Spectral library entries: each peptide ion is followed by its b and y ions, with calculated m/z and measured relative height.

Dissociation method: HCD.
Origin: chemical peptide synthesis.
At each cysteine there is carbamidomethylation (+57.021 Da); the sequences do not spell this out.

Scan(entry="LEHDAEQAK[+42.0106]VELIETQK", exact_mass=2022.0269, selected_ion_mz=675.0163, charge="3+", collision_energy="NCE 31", mz_values=[147.113, 243.134, 275.171, 376.219, 495.220, 505.262, 532.754, 566.257, 618.346, 695.299, 731.430, 823.358, 860.472, 894.395, 959.541, 1064.501, 1129.646], intensity_values=[0.250, 0.070, 0.100, 0.310, 0.090, 0.370, 0.330, 0.160, 0.420, 0.210, 0.440, 0.390, 1.000, 0.630, 0.780, 0.460, 0.100], annotation=["y1", "b2", "y2", "y3", "b4", "y4", "b9(2+)", "b5", "y5", "b6", "y6", "b7", "y7", "b8", "y8", "b9", "y9"])

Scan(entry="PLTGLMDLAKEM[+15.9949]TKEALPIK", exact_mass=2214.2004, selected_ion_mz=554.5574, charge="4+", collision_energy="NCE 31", mz_values=[147.113, 211.144, 260.197, 312.192, 357.250, 369.213, 399.758, 458.927, 470.334, 482.297, 496.622, 534.964, 541.371, 578.644, 588.321, 613.338, 616.339, 635.346, 652.368, 652.678, 658.833, 669.028, 670.413, 687.887, 690.372, 706.723, 728.365, 744.429, 801.942, 841.449, 867.462, 873.444, 912.486, 924.004, 929.986, 952.515, 1003.039, 1175.634], intensity_values=[0.475, 0.600, 0.075, 0.112, 0.525, 0.100, 0.038, 0.062, 0.050, 0.312, 0.213, 0.075, 0.112, 0.175, 0.150, 0.075, 0.188, 0.262, 0.363, 0.050, 0.038, 1.000, 0.225, 0.525, 0.038, 0.188, 0.387, 0.300, 0.500, 0.075, 0.587, 0.050, 0.038, 0.100, 0.062, 0.213, 0.062, 0.050], annotation=["y1", "b2", "y2", "b3", "y3", "b4", "y7(2+)", "y12(3+)", "y4", "b5", "y13(3+)", "y14(3+)", "y5", "y15(3+)", "y10(2+)", "b6", "y16(3+)", "y17(3+)", "y11(2+)", "b18(3+)", "b12(2+)", "y18(3+)", "y6", "y12(2+)", "b19(3+)", "y19(3+)", "b7", "y13(2+)", "y14(2+)", "b8", "y15(2+)", "b16(2+)", "b9", "y16(2+)", "b17(2+)", "y17(2+)", "y18(2+)", "y10"])

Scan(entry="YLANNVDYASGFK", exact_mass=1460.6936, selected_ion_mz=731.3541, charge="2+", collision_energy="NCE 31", mz_values=[147.113, 277.155, 294.181, 348.192, 351.203, 438.235, 509.272, 576.278, 672.335, 787.362, 886.430, 1000.473, 1114.516, 1168.527, 1185.553], intensity_values=[0.550, 0.830, 0.100, 0.120, 0.120, 0.350, 0.220, 0.080, 0.300, 0.670, 0.360, 0.300, 0.310, 0.110, 1.000], annotation=["y1", "b2", "y2", "b3", "y3", "y4", "y5", "b5", "y6", "y7", "y8", "y9", "y10", "b11", "y11"])

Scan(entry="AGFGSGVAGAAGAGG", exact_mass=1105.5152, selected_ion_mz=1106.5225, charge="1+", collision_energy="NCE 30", mz_values=[129.066, 133.061, 204.098, 261.119, 276.134, 332.156, 333.156, 403.194, 460.215, 477.209, 531.252, 576.278, 630.321, 647.315, 687.342, 704.336, 775.373, 831.396, 846.410, 903.432, 974.469], intensity_values=[0.062, 0.074, 0.049, 0.185, 0.062, 0.271, 0.148, 0.346, 0.259, 0.185, 1.000, 0.580, 0.074, 0.543, 0.099, 0.432, 0.741, 0.062, 0.370, 0.284, 0.185], annotation=["b2", "y2", "y3", "y4", "b3", "y5", "b4", "y6", "y7", "b6", "y8", "b7", "y9", "b8", "y10", "b9", "b10", "y12", "b11", "b12", "b13"])

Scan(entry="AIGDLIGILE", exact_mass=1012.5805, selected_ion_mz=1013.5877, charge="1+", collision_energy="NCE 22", mz_values=[261.145, 357.177, 431.250, 470.261, 544.334, 583.345, 640.366, 657.418, 753.451, 829.467, 866.535], intensity_values=[0.020, 0.040, 0.020, 0.180, 0.100, 0.330, 0.390, 0.030, 1.000, 0.030, 0.430], annotation=["y2", "b4", "y4", "b5", "y5", "b6", "b7", "y6", "b8", "y8", "b9"])